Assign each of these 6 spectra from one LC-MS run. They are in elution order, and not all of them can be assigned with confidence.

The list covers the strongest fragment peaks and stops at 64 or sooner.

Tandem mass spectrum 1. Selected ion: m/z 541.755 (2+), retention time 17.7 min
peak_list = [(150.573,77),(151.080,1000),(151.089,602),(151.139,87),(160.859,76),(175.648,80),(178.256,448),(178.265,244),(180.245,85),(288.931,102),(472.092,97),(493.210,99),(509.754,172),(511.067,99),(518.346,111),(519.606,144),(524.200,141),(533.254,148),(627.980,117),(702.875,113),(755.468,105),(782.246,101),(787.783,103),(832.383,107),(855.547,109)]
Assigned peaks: no assignments
Likeliest peptide: none found

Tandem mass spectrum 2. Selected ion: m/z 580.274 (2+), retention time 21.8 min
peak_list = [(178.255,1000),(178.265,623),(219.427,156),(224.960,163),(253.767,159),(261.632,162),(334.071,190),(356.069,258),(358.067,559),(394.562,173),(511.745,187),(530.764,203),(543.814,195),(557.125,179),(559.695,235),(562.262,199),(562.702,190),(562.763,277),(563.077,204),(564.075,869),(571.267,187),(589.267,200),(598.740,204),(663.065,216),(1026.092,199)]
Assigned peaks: no assignments
Likeliest peptide: no reliable match

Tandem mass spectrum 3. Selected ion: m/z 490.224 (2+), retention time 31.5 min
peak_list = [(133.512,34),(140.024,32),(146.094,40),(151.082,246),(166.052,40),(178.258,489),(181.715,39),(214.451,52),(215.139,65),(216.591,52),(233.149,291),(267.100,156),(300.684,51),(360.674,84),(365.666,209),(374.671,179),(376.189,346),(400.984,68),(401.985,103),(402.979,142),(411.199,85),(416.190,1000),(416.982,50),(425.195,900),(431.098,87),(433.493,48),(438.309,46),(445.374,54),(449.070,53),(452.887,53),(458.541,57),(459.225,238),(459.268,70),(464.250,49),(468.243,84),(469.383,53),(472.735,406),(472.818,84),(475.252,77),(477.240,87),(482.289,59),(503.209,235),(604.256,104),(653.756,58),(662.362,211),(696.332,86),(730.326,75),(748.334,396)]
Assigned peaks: y1 at 166.052, y2-CH4SO at 215.139, y3 at 376.189, y4-H2O at 459.225, y4 at 477.240, b5 at 503.209, b6 at 604.256
Likeliest peptide: SAQESTPIM(ox)
Confidence: 50%
Next best: another sequence or form 50%

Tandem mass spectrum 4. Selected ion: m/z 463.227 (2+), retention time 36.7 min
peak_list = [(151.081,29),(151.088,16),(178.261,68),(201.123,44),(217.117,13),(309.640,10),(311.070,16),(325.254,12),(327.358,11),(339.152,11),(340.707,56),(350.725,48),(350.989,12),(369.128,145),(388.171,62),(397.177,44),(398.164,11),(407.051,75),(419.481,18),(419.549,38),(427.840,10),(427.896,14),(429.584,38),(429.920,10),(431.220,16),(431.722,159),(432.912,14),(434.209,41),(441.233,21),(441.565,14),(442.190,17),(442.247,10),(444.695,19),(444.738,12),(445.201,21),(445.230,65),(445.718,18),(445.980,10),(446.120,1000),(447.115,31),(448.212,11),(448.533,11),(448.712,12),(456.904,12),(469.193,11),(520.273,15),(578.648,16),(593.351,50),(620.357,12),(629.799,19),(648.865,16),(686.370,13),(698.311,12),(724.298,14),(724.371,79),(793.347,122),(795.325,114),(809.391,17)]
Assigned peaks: no assignments
Likeliest peptide: unassigned

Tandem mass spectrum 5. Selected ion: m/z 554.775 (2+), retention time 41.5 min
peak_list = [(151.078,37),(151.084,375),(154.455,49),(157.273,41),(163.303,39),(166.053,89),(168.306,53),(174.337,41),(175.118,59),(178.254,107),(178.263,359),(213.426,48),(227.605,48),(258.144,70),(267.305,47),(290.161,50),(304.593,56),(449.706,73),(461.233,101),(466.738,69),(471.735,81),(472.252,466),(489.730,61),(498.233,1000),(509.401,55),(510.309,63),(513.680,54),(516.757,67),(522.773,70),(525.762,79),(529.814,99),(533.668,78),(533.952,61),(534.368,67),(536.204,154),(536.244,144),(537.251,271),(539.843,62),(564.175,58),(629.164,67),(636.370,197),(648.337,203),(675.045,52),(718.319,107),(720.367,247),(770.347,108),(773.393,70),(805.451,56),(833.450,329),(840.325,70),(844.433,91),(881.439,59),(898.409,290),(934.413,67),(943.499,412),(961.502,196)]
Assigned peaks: y1 at 166.053, y7^2 at 449.706, b8^2 at 472.252, y8^2 at 498.233, p-CH4SO^2 at 522.773, y6 at 770.347, b6 at 773.393, b7 at 844.433, y7 at 898.409, b8 at 943.499
Likeliest peptide: LPQYRDAVM(ox)
Confidence: 90%
Order taken from the database: Y4-D6

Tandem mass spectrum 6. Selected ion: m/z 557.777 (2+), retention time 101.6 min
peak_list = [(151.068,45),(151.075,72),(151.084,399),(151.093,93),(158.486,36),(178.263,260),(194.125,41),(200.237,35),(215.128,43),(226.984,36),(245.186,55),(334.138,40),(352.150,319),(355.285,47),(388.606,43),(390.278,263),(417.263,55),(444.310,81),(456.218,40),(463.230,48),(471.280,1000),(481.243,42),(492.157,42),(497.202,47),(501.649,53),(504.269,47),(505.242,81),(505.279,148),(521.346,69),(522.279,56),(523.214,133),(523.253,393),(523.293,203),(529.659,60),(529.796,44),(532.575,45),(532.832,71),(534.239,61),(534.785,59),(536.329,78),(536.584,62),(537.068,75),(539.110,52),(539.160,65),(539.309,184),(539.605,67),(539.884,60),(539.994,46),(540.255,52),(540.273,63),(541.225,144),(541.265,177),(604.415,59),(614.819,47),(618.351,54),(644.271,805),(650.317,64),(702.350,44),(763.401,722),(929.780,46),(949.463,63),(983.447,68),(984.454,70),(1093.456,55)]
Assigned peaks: y2 at 245.186, y4 at 471.280, b4 at 497.202, y5 at 618.351, b5 at 644.271, b8 at 983.447, b8 13C at 984.454
Likeliest peptide: AYFDFPELL
Confidence: 80%
Next best: another sequence or form 20%
Likely co-fragmented peptide: EYPFILDAF (2+, m/z 557.78): y3 at 352.150, b5 at 650.317, b6 at 763.401, b8 at 949.463

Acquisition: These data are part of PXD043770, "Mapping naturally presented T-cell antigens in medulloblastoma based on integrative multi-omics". Species sampled: Homo sapiens. Enzyme: none (no digestion step). Run on Orbitrap Fusion Lumos, fragmented with CID.